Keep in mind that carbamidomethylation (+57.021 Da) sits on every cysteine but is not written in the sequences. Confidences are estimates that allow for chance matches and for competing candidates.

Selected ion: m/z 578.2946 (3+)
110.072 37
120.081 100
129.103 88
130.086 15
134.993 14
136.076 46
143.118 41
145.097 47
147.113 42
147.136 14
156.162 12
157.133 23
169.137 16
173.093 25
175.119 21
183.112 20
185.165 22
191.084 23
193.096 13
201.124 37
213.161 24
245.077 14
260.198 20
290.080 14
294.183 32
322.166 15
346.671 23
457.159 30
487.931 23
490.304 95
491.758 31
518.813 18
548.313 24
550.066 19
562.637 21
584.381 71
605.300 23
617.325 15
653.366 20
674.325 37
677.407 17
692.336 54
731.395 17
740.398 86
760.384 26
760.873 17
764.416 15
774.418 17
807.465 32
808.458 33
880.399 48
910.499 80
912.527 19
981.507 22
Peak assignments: 147.113 = y1 +K, 294.183 = y2 +F, 490.304 = y4 +PV, 653.366 = y5 +Y, 740.398 = y6 +S, 910.499 = y8 +GL, 605.300 = b6, 692.336 = b7 +S, 346.671 = b7(2+), 880.399 = b9 +MG, 129.103 = y1-H2O, 130.086 = y1-NH3, 674.325 = b7-H2O, 183.112 = LS-H2O internal, 201.124 = LS internal, 120.081 = imm. F, 136.076 = imm. Y
Sequence: KSGGFQSMGLSYPVFK (near certain, 99%)
Modifications: none
Elemental formula: C80H121N19O22S
Calculated mass: 1731.8654 Da
Precursor error: -2.0 ppm
Backbone bonds with an ion: 9 of 15
From protein: ATP-dependent RNA helicase DDX54 (DDX54, Q8TDD1)
Order not fixed by the main ion series: K1-Q6, P13-V14

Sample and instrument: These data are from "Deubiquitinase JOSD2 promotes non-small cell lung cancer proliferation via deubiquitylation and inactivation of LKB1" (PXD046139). The origin of the sample is Homo sapiens. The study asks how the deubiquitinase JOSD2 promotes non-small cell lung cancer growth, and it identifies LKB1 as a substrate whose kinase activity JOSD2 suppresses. Experimental condition: material: cell lysate affinity pull-down. Cleaved with trypsin. Fragmentation by HCD; spectra measured on Q Exactive Plus.